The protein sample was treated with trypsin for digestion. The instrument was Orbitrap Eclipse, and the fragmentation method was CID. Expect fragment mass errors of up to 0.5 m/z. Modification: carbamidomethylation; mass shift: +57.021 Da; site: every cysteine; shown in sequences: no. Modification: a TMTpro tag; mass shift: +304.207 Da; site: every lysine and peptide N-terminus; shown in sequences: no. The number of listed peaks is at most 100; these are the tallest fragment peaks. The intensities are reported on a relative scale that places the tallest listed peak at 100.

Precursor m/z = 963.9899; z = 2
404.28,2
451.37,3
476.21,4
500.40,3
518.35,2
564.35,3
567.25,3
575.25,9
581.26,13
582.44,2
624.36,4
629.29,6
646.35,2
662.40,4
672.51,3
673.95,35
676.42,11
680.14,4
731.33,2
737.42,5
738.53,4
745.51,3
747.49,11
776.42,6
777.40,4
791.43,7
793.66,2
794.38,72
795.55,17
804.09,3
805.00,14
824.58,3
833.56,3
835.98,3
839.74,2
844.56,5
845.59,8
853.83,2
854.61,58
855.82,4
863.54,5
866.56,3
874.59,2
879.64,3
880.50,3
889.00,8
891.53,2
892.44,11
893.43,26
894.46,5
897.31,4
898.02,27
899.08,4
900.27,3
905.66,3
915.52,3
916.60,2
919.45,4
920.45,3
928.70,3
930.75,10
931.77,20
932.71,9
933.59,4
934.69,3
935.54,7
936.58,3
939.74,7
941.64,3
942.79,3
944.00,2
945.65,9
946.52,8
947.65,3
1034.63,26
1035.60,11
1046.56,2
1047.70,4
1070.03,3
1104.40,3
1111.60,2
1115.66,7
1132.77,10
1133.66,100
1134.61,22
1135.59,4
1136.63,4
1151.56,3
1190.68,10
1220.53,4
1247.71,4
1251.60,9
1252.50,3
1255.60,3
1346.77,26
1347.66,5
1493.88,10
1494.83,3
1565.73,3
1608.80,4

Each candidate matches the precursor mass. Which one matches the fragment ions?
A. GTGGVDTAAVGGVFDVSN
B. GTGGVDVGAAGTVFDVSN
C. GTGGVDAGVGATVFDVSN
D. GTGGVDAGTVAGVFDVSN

A, namely GTGGVDTAAVGGVFDVSN. How many b and y ions does each candidate match? 18 for A, 12 for B, 12 for C and 14 for D.

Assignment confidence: secure, 99%
Peaks accounted for:
mz,ion
1133.66,b(10)
794.38,y(8)
1346.77,b(13)
1034.63,b(9)
893.43,y(9)
1134.61,b(10) M+1
795.55,y(8) M+1
581.26,y(5)
676.42,b(5)
892.44,b(7)
1190.68,b(11)
1493.88,b(14)
1251.60,y(13)
945.65,b(8)-H2O
791.43,b(6)
1115.66,b(10)-H2O
935.54,a(8)
776.42,y(8)-H2O
1347.66,b(13) M+1
737.42,y(7)
894.46,y(9) M+1
662.40,y(6)-H2O
1247.71,b(12)
1608.80,b(15)
1252.50,y(13) M+1
1565.73,y(17)
564.35,y(5)-NH3
1494.83,b(14) M+1
874.59,b(7)-H2O
582.44,y(5) M+1